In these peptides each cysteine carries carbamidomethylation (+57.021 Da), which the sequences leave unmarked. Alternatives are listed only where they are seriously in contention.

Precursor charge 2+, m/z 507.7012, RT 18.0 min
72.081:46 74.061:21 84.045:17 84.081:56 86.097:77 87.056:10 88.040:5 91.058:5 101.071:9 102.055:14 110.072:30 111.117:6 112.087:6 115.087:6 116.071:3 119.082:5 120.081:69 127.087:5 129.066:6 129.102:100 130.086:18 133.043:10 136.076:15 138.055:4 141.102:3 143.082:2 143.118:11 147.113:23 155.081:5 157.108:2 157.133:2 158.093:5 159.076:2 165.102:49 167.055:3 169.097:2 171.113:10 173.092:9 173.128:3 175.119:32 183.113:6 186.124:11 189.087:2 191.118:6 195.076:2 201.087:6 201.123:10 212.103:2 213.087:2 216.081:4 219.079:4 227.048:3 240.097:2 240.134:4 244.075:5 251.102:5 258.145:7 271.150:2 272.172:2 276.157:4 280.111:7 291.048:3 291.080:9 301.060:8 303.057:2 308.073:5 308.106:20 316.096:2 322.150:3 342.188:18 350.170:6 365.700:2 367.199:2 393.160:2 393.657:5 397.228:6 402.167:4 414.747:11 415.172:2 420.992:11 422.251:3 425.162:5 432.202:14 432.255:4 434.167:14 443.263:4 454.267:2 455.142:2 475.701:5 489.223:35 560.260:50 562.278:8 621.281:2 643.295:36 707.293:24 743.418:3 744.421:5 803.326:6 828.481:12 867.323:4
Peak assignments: 112.087 is immonium R-NH3 | 120.081 is immonium F | 133.043 is immonium C(cam) | 157.108 is y1-H2O | 158.093 is y1-NH3 | 175.119 is y1 | 280.111 is a2 | 308.106 is b2 | 402.167 is y7-CH4SO^2 | 415.172 is y3-NH3 | 432.202 is y3 | 434.167 is y7^2 | 455.142 is b3 | 475.701 is p-CH4SO^2 | 489.223 is y4 | 560.260 is y5 | 643.295 is y6-CH4SO | 707.293 is y6 | 803.326 is y7-CH4SO | 867.323 is y7
Proposed peptides:
1. FCM(ox)AGPCR | 0.99
Formula: C40H63N13O12S3 | Monoisotopic mass: 1013.3881 Da | Intensity explained: 30% | Bond coverage: 6 of 7 | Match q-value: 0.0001 | Measured neutral mass: 1013.388 Da | Order not shown by the fragments: P6-C7

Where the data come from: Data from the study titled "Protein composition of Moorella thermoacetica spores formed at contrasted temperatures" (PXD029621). The sample derives from Moorella thermoacetica ATCC 39073. The sample: strain: ATCC 39073; material: spores; treatment: sporulation at 55 °C; medium: meat liver agar; extract: total spore protein extract. Digestion: trypsin. Fragment spectra were generated by HCD and measured on Exactive Plus.